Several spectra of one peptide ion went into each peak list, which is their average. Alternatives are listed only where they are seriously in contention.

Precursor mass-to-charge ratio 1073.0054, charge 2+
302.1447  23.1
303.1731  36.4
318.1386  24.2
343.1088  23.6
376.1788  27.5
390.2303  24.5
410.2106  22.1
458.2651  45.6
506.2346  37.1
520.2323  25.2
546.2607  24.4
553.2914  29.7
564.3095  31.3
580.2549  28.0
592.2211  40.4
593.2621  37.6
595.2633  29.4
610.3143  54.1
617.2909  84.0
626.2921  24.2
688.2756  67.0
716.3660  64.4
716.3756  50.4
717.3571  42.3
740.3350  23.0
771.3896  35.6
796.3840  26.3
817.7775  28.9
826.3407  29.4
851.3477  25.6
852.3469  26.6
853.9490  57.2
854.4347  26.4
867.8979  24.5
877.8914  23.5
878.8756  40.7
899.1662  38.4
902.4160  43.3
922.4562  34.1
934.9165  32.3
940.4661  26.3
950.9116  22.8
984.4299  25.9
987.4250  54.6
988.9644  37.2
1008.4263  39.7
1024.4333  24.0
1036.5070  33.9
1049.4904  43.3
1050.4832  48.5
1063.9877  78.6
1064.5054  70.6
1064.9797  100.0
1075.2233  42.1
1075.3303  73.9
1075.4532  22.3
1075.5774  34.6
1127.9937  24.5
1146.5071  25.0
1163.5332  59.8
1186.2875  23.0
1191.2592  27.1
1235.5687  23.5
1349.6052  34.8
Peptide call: IYLYGEGWNFGEVAENQR
Confidence: 99%
Alternatives: none
Calculated monoisotopic mass: 2143.9963 Da
Explained intensity: 34%
Backbone bonds with an ion: 12 of 17
Fragment ions: 303.1731 y2; 546.2607 y4; 617.2909 y5; 716.3660 y6; 902.4160 y8; 1049.4904 y9; 1163.5332 y10; 1349.6052 y11; 934.9165 y16++; 390.2303 b3; 553.2914 b4; 610.3143 b5; 796.3840 b7; 1146.5071 y10-NH3; 1063.9877 prec-H2O++; 1064.5054 prec-NH3++; 717.3571 y6 13C; 1050.4832 y9 13C

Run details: Sampled organism(s): Zea mays. The experiment used CID for fragmentation.